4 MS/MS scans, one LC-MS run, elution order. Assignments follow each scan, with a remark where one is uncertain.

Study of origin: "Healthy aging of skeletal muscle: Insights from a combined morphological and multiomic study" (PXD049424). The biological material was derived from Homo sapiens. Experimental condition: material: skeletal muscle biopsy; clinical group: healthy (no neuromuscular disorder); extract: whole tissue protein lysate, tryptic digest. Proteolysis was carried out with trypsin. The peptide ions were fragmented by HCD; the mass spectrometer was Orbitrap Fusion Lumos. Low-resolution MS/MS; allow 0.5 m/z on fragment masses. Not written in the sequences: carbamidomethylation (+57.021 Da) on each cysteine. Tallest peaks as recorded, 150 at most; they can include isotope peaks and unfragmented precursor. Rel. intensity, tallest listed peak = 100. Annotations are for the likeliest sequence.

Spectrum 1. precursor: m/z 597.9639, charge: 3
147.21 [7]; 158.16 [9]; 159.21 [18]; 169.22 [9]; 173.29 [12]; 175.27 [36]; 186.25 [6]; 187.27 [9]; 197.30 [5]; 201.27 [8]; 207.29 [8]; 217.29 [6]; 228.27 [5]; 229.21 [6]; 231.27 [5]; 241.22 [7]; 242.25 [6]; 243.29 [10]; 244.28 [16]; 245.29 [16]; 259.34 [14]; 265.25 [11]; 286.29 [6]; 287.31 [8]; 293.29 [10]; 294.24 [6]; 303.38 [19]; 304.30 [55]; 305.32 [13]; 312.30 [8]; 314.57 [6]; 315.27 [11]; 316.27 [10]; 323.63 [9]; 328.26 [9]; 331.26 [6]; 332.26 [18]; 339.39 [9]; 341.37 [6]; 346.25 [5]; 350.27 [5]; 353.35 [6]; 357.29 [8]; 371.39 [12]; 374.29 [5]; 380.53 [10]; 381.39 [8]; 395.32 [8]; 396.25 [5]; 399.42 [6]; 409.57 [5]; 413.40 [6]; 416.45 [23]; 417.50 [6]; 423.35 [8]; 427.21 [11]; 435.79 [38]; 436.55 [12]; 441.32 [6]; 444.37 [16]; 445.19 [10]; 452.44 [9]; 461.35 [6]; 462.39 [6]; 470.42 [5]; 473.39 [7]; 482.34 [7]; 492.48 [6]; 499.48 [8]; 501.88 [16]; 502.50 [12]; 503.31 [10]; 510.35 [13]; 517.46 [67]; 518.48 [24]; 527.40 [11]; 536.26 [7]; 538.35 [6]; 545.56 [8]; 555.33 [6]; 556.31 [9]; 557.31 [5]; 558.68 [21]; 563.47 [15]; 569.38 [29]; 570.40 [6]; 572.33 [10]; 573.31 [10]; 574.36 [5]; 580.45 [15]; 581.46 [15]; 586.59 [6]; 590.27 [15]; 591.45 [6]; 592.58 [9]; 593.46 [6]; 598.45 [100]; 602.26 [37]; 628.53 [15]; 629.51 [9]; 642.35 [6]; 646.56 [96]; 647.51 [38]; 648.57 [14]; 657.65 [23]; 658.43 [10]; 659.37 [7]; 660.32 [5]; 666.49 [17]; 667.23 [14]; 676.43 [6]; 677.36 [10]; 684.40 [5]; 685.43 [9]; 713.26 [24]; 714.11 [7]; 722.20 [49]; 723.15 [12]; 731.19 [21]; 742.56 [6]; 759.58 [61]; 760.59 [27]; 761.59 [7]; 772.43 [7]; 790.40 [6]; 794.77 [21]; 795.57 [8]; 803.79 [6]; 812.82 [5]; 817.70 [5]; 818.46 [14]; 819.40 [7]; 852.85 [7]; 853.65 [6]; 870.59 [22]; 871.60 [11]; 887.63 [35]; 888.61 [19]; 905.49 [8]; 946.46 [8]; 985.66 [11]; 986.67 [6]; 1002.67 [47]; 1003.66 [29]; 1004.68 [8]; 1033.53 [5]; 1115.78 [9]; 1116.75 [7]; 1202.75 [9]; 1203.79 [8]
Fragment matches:
- 175.27: y1 +R
- 303.38: y2 +K
- 416.45: y3 +L
- 517.46: y4 +T
- 259.34: y4²⁺
- 646.56: y5 +E
- 759.58: y6 +L
- 380.53: y6²⁺
- 887.63: y7 +Q
- 1002.67: y8 +D
- 501.88: y8²⁺
- 1115.78: y9 +L
- 558.68: y9²⁺
- 1202.75: y10 +S
- 602.26: y10²⁺
- 666.49: y11²⁺ +E
- 731.19: y12²⁺ +E
- 169.22: b2 +N(-17.03)A
- 332.26: b3 +Y
- 461.35: b4 +E
- 590.27: b5 +E
- 677.36: b6 +S
- 790.40: b7 +L
- 905.49: b8 +D
- 1033.53: b9 +Q
- 158.16: y1-NH3
- 286.29: y2-NH3
- 399.42: y3-NH3
- 499.48: y4-H2O
- 628.53: y5-H2O
- 742.56: y6-NH3
- 985.66: y8-NH3
- 572.33: b5-H2O
- 772.43: b7-H2O
- 304.30: a3
- 444.37: y7²⁺ or b8-H2O²⁺
- 417.50: y3 M+1
- 518.48: y4 M+1
- 591.45: b5 M+1
- 647.51: y5 M+1
- 760.59: y6 M+1
- 888.61: y7 M+1
- 986.67: y8-NH3 M+1
- 1003.66: y8 M+1
- 1116.75: y9 M+1
- 1203.79: y10 M+1
Putative peptide: N(-17.03)AYEESLDQLETLKR (prob. 70%)

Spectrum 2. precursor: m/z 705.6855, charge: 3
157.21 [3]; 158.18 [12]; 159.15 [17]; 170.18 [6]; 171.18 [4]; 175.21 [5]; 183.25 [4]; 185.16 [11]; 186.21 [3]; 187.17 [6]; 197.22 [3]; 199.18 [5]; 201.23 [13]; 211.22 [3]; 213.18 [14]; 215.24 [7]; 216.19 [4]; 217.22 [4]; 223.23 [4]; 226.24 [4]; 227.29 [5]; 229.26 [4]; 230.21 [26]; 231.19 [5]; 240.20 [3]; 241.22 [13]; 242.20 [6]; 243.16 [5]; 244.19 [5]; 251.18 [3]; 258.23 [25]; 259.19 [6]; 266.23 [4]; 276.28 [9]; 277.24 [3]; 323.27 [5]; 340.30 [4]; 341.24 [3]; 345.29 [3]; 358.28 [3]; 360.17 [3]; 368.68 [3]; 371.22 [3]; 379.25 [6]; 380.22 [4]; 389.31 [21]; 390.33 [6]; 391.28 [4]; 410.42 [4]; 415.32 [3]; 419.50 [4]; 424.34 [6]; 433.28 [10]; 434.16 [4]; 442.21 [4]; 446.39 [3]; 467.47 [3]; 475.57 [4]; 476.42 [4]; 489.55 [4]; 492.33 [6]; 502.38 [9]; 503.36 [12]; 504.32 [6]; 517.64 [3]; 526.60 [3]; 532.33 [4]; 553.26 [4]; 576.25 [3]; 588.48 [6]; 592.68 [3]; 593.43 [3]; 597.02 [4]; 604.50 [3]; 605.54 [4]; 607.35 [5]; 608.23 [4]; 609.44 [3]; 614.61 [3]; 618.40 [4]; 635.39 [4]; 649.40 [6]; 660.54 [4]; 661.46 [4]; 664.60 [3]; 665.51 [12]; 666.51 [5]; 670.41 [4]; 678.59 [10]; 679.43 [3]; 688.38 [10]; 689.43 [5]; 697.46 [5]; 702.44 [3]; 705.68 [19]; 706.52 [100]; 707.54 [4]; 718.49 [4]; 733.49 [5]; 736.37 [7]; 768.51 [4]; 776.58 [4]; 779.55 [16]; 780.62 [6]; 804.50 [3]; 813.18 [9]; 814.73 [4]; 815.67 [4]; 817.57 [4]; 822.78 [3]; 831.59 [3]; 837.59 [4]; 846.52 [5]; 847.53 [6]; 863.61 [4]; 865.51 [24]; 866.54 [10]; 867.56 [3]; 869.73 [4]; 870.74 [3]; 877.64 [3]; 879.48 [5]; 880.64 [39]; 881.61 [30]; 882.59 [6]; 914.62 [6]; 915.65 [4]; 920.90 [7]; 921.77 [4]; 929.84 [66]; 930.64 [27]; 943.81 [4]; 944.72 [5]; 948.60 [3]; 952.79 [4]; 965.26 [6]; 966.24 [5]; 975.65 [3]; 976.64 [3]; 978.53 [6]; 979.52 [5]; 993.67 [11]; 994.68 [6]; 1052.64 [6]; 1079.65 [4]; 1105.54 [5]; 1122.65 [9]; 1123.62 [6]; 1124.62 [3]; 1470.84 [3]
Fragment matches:
- 276.28: y2 +EK
- 389.31: y3 +L
- 502.38: y4 +I
- 665.51: y5 +Y
- 779.55: y6 +N
- 880.64: y7 +T
- 993.67: y8 +I
- 768.51: y14²⁺
- 929.84: y17²⁺ +PPK
- 965.26: y18²⁺ +A
- 258.23: b2 +WA
- 1122.65: b11
- 618.40: b12²⁺ +I
- 863.61: y7-NH3
- 975.65: y8-H2O
- 240.20: b2-H2O
- 230.21: a2
- 424.34: a4
- 159.15: imm. W
- 666.51: y5 M+1
- 780.62: y6 M+1
- 994.68: y8 M+1
- 1123.62: b11 M+1
Putative peptide: WAPPKDDGGSE(-18.01)ITNYILEK (prob. 30%); WAPPKDD(-18.01)GGSEITNYILEK (prob. 20%); WAPPKD(-18.01)DGGSEITNYILEK (prob. 15%); WAPPKDDGGS(-18.01)EITNYILEK (prob. 10%)
The doubt is over which residue is modified.

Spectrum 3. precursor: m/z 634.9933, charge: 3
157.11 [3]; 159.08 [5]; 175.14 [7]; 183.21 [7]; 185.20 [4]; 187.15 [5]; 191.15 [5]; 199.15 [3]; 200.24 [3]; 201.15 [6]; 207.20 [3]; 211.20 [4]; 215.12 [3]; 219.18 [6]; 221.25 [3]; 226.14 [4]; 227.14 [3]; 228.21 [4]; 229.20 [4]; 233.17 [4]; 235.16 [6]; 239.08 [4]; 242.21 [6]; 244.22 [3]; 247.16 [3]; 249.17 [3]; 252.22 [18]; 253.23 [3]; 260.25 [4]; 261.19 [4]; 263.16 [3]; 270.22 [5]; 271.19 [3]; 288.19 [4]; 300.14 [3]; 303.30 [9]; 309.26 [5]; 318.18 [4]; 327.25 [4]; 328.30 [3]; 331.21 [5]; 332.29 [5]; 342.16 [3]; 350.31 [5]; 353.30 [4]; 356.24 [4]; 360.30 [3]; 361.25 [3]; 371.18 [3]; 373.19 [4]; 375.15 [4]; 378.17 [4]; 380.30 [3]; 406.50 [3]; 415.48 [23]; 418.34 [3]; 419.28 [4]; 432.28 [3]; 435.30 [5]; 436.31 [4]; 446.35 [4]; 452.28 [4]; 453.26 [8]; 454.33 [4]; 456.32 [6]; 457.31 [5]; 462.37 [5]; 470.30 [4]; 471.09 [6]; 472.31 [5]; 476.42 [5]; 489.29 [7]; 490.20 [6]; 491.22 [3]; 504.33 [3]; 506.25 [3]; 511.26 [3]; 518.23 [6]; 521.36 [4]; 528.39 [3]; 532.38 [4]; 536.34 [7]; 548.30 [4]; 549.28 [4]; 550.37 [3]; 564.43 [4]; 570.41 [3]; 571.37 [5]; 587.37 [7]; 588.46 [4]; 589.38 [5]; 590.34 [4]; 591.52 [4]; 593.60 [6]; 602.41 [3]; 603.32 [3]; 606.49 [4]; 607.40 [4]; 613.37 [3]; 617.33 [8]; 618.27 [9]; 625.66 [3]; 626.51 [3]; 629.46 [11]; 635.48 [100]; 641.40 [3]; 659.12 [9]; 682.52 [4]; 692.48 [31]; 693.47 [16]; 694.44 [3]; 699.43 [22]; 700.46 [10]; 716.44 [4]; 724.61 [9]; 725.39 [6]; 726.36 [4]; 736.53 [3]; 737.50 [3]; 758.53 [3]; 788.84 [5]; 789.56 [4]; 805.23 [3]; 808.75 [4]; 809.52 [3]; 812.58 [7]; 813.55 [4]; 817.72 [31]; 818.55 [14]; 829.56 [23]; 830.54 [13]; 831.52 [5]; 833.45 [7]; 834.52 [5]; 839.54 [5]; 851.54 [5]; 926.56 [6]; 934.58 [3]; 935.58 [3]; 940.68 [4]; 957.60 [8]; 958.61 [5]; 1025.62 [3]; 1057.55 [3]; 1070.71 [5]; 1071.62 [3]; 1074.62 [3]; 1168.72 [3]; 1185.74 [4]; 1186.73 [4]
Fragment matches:
- 175.14: y1 +R
- 288.19: y2 +L
- 435.30: y3 +F
- 692.48: y6 +GSL
- 829.56: y7 +H
- 415.48: y7²⁺
- 957.60: y8 +Q
- 1070.71: y9 +L
- 1185.74: y10 +D
- 593.60: y10²⁺
- 659.12: y11²⁺ +M
- 724.61: y12²⁺ +M
- 817.72: y14²⁺ +GE
- 327.25: b3 +(+27.99)-LKG
- 456.32: b4 +E
- 587.37: b5 +M
- 833.45: b7 +MD
- 1074.62: b9 +LQ
- 606.49: b10²⁺ +H
- 252.22: b2-H2O
- 629.46: precursor-H2O³⁺
- 588.46: b5 M+1
- 693.47: y6 M+1
- 830.54: y7 M+1
- 958.61: y8 M+1
- 1071.62: y9 M+1
- 1186.73: y10 M+1
Putative peptide: (+27.99)-LKGEMMDLQHGSLFLR (prob. 80%); LK(+27.99)GEMMDLQHGSLFLR (prob. 5%)
The doubt is over which residue is modified.

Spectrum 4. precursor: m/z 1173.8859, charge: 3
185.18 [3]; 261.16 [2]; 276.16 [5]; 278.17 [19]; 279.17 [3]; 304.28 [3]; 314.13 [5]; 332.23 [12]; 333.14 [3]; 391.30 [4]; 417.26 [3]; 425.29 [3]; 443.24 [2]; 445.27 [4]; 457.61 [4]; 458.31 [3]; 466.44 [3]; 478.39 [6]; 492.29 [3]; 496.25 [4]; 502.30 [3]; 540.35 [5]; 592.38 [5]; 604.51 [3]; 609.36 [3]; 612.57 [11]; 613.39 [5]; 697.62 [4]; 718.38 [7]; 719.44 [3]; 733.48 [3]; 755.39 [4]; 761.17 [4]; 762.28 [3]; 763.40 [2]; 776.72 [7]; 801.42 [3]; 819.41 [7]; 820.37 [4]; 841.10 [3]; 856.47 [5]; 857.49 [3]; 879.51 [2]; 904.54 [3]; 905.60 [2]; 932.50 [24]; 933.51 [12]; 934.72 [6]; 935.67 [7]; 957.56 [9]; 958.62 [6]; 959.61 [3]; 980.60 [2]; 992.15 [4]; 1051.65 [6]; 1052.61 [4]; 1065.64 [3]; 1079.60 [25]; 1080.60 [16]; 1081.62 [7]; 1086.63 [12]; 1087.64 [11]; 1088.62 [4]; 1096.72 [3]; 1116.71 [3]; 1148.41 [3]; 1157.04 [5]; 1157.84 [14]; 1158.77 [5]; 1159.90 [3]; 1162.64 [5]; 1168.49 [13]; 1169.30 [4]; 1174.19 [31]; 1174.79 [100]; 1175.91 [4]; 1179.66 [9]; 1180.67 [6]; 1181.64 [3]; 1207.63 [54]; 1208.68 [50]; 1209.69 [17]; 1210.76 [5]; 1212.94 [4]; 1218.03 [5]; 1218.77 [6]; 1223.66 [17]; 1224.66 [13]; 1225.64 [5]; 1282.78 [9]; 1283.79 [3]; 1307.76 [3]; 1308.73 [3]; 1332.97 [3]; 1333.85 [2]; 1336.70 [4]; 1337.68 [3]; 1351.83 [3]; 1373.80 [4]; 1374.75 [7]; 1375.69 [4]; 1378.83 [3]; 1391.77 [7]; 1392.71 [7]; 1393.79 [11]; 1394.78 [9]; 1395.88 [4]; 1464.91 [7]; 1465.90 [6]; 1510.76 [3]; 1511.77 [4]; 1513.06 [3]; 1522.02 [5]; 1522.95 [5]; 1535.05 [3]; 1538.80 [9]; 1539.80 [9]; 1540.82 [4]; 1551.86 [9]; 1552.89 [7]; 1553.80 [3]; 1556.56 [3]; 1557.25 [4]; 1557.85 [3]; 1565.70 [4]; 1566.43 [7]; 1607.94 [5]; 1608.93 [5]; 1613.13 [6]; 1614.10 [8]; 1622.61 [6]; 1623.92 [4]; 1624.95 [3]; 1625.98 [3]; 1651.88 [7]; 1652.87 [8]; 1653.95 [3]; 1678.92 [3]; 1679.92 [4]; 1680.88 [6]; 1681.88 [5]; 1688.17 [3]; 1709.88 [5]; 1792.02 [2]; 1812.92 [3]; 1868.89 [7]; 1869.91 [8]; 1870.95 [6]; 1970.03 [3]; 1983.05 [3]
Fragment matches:
- 278.17: y2 +MK
- 391.30: y3 +I
- 478.39: y4 +S
- 592.38: y5 +N
- 755.39: y6 +Y
- 856.47: y7 +T
- 957.56: y8 +T
- 1086.63: y9 +E
- 1223.66: y10 +H
- 612.57: y10²⁺
- 1336.70: y11 +I
- 1393.79: y12 +G
- 1551.86: y14 +SA
- 776.72: y14²⁺
- 1680.88: y15 +E
- 841.10: y15²⁺
- 1868.89: y17 +GM
- 1157.04: y21²⁺
- 332.23: b2 +(+27.99)-FR
- 492.29: b3 +C
- 718.38: b5 +PE
- 819.41: b6 +T
- 932.50: b7 +L
- 1079.60: b8 +F
- 540.35: b8²⁺
- 1207.63: b9 +Q
- 1391.77: b11 +PS
- 1538.80: b12 +F
- 1651.88: b13 +I
- 1218.03: b21²⁺
- 1522.02: b26²⁺
- 1565.70: b27²⁺ +S
- 261.16: y2-NH3
- 801.42: b6-H2O
- 1373.80: b11-H2O
- 304.28: a2
- 904.54: a7
- 1179.66: a9
- 1510.76: a12
- 1623.92: a13
- 719.44: b5 M+1
- 820.37: b6 M+1
- 857.49: y7 M+1
- 933.51: b7 M+1
- 958.62: y8 M+1
- 1080.60: b8 M+1
- 1208.68: b9 M+1
- 1224.66: y10 M+1
- 1337.68: y11 M+1
- 1394.78: y12 M+1
- 1539.80: b12 M+1
- 1552.89: y14 M+1
- 1652.87: b13 M+1
- 1681.88: y15 M+1
- 1869.91: y17 M+1
Putative peptide: (+27.99)-FRCPETLFQPSFIGMESAGIHETTYNSIMK (prob. 85%)